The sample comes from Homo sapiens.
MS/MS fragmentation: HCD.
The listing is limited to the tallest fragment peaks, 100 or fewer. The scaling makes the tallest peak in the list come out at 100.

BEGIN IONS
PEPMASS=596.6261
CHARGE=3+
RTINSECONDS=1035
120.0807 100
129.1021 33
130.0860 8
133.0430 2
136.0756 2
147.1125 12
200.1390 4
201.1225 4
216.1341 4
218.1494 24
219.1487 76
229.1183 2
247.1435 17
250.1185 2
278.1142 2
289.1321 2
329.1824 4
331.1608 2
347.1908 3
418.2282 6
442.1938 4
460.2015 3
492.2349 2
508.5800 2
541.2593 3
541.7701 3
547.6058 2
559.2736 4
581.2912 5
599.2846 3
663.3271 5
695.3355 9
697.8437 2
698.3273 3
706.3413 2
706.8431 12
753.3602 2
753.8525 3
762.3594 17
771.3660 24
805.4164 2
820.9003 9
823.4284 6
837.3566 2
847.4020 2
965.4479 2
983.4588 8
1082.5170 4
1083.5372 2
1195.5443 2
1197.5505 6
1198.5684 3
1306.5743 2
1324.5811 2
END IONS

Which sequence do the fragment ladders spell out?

The 3+ precursor at m/z 596.6261 corresponds to a neutral mass of 1786.856 Da.

Beginning at water plus a proton (19.018), read the y ions from the C-terminus:
y1 147.1125: +128.0947 = K
y2 218.1494: +71.0369 = A
y3 347.1908: +129.0414 = E
y4 418.2282: +71.0374 = A
y5 581.2912: +163.0630 = Y
y6 695.3355: +114.0443 = N
y7 823.4284: +128.0929 = K
y8 983.4588: +160.0304 = C(+57.02)
y9 1082.5170: +99.0582 = V
y10 1197.5505: +115.0335 = D
From the final y ion to the whole peptide (MH+): 590.31 = residues not identified by this step

Reading from the N-terminal end, the b series starts at a proton (1.007):
b2 247.1435: +246.1362 = possibly F + V (order not shown)
b? 706.3413: +459.1978 = residues not identified by this step

Between the cleavages of b 247.1435 and y 1197.5505, by the precursor mass: 344.18 = residues not identified by this step

These steps get as far as {246.1362}{344.18}DVC[+57.0215]KNYAEAK, leaving the gaps open.

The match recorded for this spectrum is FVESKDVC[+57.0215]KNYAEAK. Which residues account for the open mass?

246.1362 Da is FV, whose residues add up to 246.137.
344.18 Da is ESK, whose residues add up to 344.170.
Peptide mass: 1786.856 Da (calculated).

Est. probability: 99%
Fragment annotation: 147.1125: y1; 218.1494: y2; 347.1908: y3; 418.2282: y4; 581.2912: y5; 695.3355: y6; 823.4284: y7; 983.4588: y8; 492.2349: y8²⁺; 1082.5170: y9; 541.7701: y9²⁺; 1197.5505: y10; 599.2846: y10²⁺; 663.3271: y11²⁺; 706.8431: y12²⁺; 771.3660: y13²⁺; 820.9003: y14²⁺; 547.6058: y14³⁺; 247.1435: b2; 706.3413: b6; 129.1021: y1-H2O; 130.0860: y1-NH3; 200.1390: y2-H2O; 201.1225: y2-NH3; 329.1824: y3-H2O; 697.8437: y12-H2O²⁺; 698.3273: y12-NH3²⁺; 762.3594: y13-H2O²⁺; 219.1487: a2; 216.1341: internal SK; 229.1183: internal VE; 250.1185: internal NY-CO; 278.1142: internal NY; 289.1321: internal C[+57.0215]K; 331.1608: internal SKD; 460.2015: internal ESKD; 120.0807: imm F; 133.0430: imm C(cam); 136.0756: imm Y